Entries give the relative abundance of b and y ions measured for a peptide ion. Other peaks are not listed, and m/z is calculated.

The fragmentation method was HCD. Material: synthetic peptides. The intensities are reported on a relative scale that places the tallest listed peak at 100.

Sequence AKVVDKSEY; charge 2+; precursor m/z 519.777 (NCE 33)
182.081 20 y1
200.139 88 b2
299.208 42 b3
311.124 1 y2
398.156 4 y3
398.276 7 b4
429.240 9 b8^2
484.258 41 y8^2
513.303 8 b5
526.251 28 y4
641.278 53 y5
641.398 5 b6
728.430 4 b7
740.346 80 y6
839.415 100 y7
857.473 9 b8
967.509 2 y8

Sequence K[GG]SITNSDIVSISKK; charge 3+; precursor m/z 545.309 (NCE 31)
147.113 6 y1
275.208 6 y2
281.682 5 y5^2
329.680 1 b5^2
330.177 7 b2
331.216 13 y6^2
362.240 18 y3
373.196 4 b6^2
387.758 7 y7^2
430.709 13 b7^2
443.261 13 b3
445.271 3 y8^2
475.324 15 y4
487.251 3 b8^2
488.787 4 y9^2
536.785 3 b9^2
544.309 11 b4
562.356 100 y5
596.333 9 y11^2
652.875 10 y12^2
658.352 13 b5
661.424 88 y6
696.391 6 y13^2
745.384 6 b6
774.508 20 y7
860.411 70 b7
889.535 12 y8
973.495 22 b8
976.567 5 y9
1072.563 1 b9
1090.610 2 y10
1159.595 1 b10
1191.658 2 y11

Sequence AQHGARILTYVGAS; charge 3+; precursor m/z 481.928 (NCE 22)
106.050 28 y1
177.087 7 y2
200.103 2 b2
234.108 3 y3
337.162 2 b3
424.248 1 b8^2
474.772 10 b9^2
556.304 30 b10^2
605.838 22 b11^2
634.349 100 b12^2
669.867 36 b13^2
948.537 2 b9
1111.601 2 b10

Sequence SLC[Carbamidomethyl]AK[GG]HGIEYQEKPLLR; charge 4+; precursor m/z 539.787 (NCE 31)
175.119 20 y1
201.123 26 b2
249.674 6 y4^2
271.134 6 b6^3
288.203 3 y2
313.721 6 y5^2
361.154 3 b3
401.287 5 y3
491.250 4 b8^2
494.940 7 y12^3
498.340 100 y4
523.803 15 y8^2
575.653 7 y13^3
588.325 8 y9^2
599.332 16 y14^3
626.435 21 y5
644.867 5 y10^2
652.676 66 y15^3
673.377 25 y11^2
690.370 6 y16^3
741.907 45 y12^2
755.477 26 y6
862.976 6 y13^2
883.536 11 y7
1046.599 7 y8

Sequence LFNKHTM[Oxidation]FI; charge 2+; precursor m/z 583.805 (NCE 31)
132.102 28 y1
261.160 53 b2
279.170 78 y2
371.206 18 b6^2
444.723 51 b7^2
453.729 15 y7^2
518.258 56 b8^2
527.253 100 y4
664.312 55 y5
741.404 23 b6
792.407 20 y6
888.440 43 b7
906.450 85 y7
1035.508 14 b8
1053.519 36 y8

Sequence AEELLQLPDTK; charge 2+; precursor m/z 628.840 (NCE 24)
147.113 16 y1
201.087 64 b2
248.160 18 y2
330.130 55 b3
363.187 6 y3
443.214 42 b4
460.240 100 y4
528.800 6 y9^2
556.298 18 b5
573.324 54 y5
593.322 3 y10^2
684.356 31 b6
701.383 66 y6
797.440 25 b7
814.467 72 y7
927.551 38 y8
1009.520 3 b9
1056.594 34 y9

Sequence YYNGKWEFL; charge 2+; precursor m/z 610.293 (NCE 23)
132.102 22 y1
279.170 34 y2
327.134 38 b2
441.177 6 b3
471.211 7 b7^2
528.761 3 y8^2
544.745 30 b8^2
722.387 3 y5
779.409 20 y6
812.373 5 b6
893.452 100 y7
941.415 41 b7
1056.515 20 y8
1088.484 28 b8

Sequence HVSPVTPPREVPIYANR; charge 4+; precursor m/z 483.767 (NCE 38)
175.119 49 y1
237.135 84 b2
289.162 11 y2
311.171 8 b6^2
324.167 32 b3
360.199 44 y3
367.203 4 y6^2
421.219 9 b4
520.288 22 b5
523.262 100 y4
550.796 25 b10^2
600.330 24 b11^2
607.836 8 y10^2
636.346 12 y5
656.362 25 y11^2
733.399 11 y6

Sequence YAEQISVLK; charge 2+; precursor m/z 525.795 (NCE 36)
147.113 44 y1
235.108 96 b2
260.197 64 y2
359.265 28 y3
364.150 14 b3
446.297 100 y4
492.209 8 b4
559.381 51 y5
605.293 2 b5
687.440 34 y6
816.483 75 y7
887.520 62 y8